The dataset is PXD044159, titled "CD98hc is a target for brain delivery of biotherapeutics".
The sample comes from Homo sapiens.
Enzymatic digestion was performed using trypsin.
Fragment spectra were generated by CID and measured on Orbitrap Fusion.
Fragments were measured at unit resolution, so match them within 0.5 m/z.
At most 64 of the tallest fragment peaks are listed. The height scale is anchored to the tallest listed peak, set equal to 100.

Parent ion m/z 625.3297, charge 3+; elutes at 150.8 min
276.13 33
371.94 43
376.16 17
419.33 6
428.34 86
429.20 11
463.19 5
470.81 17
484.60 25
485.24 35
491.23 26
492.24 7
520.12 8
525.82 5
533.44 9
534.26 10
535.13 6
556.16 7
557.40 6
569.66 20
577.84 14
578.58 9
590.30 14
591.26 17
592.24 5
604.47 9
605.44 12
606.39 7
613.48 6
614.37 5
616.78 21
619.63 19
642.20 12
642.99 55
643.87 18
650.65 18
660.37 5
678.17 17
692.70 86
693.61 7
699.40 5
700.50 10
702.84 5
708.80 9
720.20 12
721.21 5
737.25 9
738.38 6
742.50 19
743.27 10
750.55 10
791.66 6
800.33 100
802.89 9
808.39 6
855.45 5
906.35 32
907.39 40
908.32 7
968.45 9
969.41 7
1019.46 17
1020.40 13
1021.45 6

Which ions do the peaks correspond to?
y2 +TR (276.13), y4 +ED (520.12), y5 +A (591.26), y6 +E (720.20), y7 +W (906.35), y8 +I (1019.46), y11²⁺ +DHL (692.70), b3 +(tmt)-FLD (605.44), b4²⁺ +H (371.94), b5 +L (855.45), b5²⁺ (428.34), b6 +I (968.45), b6²⁺ (485.24), b7²⁺ +W (577.84), b8²⁺ +E (642.20), b9²⁺ +A (678.17), b11²⁺ +ED (800.33), b10²⁺ or b4 (742.50), precursor-H2O³⁺ (619.63), y5 13C (592.24), y6 13C (721.21), y8 13C (1020.40)

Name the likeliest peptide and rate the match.
(tmt)-FLDHLIWEAEDTR [0.99]

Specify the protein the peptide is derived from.
Laminin subunit beta-2 (LAMB2, P55268), residues 563 to 575.

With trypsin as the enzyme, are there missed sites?
It has none.